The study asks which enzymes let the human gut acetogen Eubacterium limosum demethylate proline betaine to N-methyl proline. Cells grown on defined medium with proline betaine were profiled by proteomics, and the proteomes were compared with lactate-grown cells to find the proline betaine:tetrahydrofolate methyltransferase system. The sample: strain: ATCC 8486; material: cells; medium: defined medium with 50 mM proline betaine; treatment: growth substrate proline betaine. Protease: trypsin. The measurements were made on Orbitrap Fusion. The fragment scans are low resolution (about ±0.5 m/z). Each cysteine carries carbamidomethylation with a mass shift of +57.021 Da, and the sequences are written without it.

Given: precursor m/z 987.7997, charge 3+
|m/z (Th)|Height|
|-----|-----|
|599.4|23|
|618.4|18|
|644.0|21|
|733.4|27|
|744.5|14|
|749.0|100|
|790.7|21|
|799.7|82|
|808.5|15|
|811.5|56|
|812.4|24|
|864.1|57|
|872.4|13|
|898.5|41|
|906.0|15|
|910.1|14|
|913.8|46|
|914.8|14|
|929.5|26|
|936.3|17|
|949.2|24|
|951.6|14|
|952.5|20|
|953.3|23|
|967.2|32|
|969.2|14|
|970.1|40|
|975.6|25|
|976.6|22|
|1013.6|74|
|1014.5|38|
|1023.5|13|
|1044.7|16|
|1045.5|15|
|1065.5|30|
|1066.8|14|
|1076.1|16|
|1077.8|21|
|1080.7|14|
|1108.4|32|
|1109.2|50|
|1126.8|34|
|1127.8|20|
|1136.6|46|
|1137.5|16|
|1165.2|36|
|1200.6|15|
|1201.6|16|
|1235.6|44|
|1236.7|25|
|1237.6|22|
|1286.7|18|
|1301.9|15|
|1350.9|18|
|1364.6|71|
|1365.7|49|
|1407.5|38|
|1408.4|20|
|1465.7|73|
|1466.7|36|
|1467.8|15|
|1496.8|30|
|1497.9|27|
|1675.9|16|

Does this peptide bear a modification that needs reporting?
Affirmative: oxidation on M2 and oxidation on M3.

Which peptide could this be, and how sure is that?
WM(ox)M(ox)DIVQEAVETPLCIDSPDPEILK - fairly confident

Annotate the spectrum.
599.4 is y5+; 644.0 is y11++; 733.4 is b12++; 749.0 is y13++; 799.7 is y14++; 808.5 is b6+; 811.5 is y7+; 812.4 is y7+ M+1; 864.1 is y15++; 898.5 is y8+; 913.8 is y16++; 949.2 is y17++; 1013.6 is y9+; 1014.5 is y9+ M+1; 1023.5 is b17-H2O++; 1065.5 is b8+; 1076.1 is b18++; 1077.8 is y19++; 1126.8 is y10+ or y20++; 1136.6 is b9+; 1137.5 is b9+ M+1; 1235.6 is b10+; 1236.7 is b10+ M+1; 1286.7 is y11+; 1364.6 is b11+; 1365.7 is b11+ M+1; 1465.7 is b12+; 1466.7 is b12+ M+1; 1496.8 is y13+; 1497.9 is y13+ M+1; 1675.9 is b14+

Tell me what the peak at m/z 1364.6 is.
The signal at m/z 1364.6 is annotated b11+: the first 11 residues (WMMDIVQEAVE), charge 1+.

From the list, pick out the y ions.
y5, y7, y8, y9, y11, y13, y14, y15, y16, y17 and y19.